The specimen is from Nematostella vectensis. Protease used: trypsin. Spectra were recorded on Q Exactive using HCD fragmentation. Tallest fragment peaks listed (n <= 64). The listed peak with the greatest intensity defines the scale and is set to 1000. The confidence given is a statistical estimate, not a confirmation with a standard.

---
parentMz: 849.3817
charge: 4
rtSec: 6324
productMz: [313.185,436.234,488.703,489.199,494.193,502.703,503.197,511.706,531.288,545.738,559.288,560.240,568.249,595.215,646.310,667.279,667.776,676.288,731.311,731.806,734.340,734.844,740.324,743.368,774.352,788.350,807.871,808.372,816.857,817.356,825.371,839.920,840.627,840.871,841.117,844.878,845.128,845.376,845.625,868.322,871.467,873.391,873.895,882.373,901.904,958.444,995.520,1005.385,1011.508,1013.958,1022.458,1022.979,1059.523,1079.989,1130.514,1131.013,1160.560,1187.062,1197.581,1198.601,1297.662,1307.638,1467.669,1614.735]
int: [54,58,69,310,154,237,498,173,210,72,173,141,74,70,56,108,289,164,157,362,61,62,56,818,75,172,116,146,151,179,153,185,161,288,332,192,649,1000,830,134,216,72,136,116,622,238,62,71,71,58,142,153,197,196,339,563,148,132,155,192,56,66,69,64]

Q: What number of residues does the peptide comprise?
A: The peptide is 29 residues long.

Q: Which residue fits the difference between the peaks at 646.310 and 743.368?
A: With a residue mass of 97.053, proline (P) matches the gap of 97.058.

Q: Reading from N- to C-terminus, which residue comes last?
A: R = arginine.

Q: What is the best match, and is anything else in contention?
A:
  QGSSHDWSHITDQIGMFC[+57.0215]FTGMKPDQVER	99%

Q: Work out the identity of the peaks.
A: 436.234 is y(7)^2; 502.703 is b(9)-H2O^2; 503.197 is b(9)-NH3^2; 511.706 is b(9)^2; 531.288 is y(4); 568.249 is b(10)^2; 595.215 is b(6)-NH3; 646.310 is y(5); 667.279 is b(12)-H2O^2; 667.776 is b(12)-NH3^2; 676.288 is b(12)^2; 731.311 is b(13)-H2O^2; 731.806 is b(13)-NH3^2; 734.340 is y(12)^2; 734.844 is y(12)^2 isotope; 740.324 is b(13)^2; 743.368 is y(6); 788.350 is b(14)-NH3^2; 807.871 is y(13)^2; 808.372 is y(13)^2 isotope; 816.857 is b(15)-NH3^2; 817.356 is b(15)-NH3^2 isotope; 825.371 is b(15)^2; 844.878 is precursor-H2O^4; 845.128 is precursor-NH3^4; 845.376 is precursor-NH3^4 isotope; 845.625 is precursor-NH3^4 2nd isotope; 868.322 is b(8)-NH3; 871.467 is y(7); 873.391 is y(14)^2; 873.895 is y(14)^2 isotope; 882.373 is b(16)-NH3^2; 901.904 is y(15)^2; 958.444 is y(16)^2; 1005.385 is b(9)-NH3; 1013.958 is y(17)-NH3^2; 1059.523 is y(9); 1079.989 is y(18)^2; 1130.514 is y(19)^2; 1131.013 is y(19)^2 isotope; 1160.560 is y(10); 1187.062 is y(20)^2; 1307.638 is y(11); 1467.669 is y(12); 1614.735 is y(13)

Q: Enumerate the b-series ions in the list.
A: b9, b10, b12, b13 and b15.

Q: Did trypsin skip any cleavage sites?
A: No site was missed.

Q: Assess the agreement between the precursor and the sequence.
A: Compared with the calculated m/z (849.3814), the error amounts to +0.3 ppm.

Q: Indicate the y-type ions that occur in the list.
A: y4, y5, y6, y7, y9, y10, y11, y12, y13, y14, y15, y16, y18, y19 and y20.